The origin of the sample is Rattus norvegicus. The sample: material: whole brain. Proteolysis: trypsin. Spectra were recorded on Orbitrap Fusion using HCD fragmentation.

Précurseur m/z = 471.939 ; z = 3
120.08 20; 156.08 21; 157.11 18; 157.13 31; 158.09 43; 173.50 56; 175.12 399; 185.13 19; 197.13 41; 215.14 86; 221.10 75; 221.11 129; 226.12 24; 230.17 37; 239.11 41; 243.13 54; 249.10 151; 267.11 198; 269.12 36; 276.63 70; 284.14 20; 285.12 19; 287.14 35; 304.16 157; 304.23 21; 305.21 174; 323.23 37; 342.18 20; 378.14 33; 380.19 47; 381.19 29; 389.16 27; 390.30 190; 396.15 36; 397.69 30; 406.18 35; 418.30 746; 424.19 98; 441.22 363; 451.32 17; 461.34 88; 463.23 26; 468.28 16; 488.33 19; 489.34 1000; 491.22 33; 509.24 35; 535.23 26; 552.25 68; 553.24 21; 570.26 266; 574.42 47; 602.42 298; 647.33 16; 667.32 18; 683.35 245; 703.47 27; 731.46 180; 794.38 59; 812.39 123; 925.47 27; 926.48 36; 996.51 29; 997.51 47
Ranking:
  (tmtpro)-LALELEHER	near certain
PTMs: a TMTpro tag on the N-terminus | Elemental formula: C56[13C]7H105N15[15N]2O19 | Calculated monoisotopic mass: 1412.7948 Da | Share of listed intensity explained: 88% | Cleavages seen: 8 of 8 | Protein's organism: Rattus norvegicus | Residues the ladder does not order: none
Peak identities:
175.12 y1
304.16 y2
441.22 y3
221.11 y3(2+)
570.26 y4
683.35 y5
342.18 y5(2+)
812.39 y6
925.47 y7
996.51 y8
418.30 b1
489.34 b2
602.42 b3
731.46 b4
157.11 y1-H2O
158.09 y1-NH3
287.14 y2-NH3
424.19 y3-NH3
552.25 y4-H2O
553.24 y4-NH3
276.63 y4-H2O(2+)
794.38 y6-H2O
397.69 y6-H2O(2+)
390.30 a1
461.34 a2
574.42 a3
703.47 a4
157.13 int(AL-CO)
185.13 int(AL)
215.14 int(LE-CO)
239.11 int(EH-CO)
243.13 int(LE)
249.10 int(EH-H2O)
267.11 int(EH)
378.14 int(EHE-H2O)
380.19 int(LEH)
396.15 int(EHE)
509.24 int(ELEH)
305.21 tag ion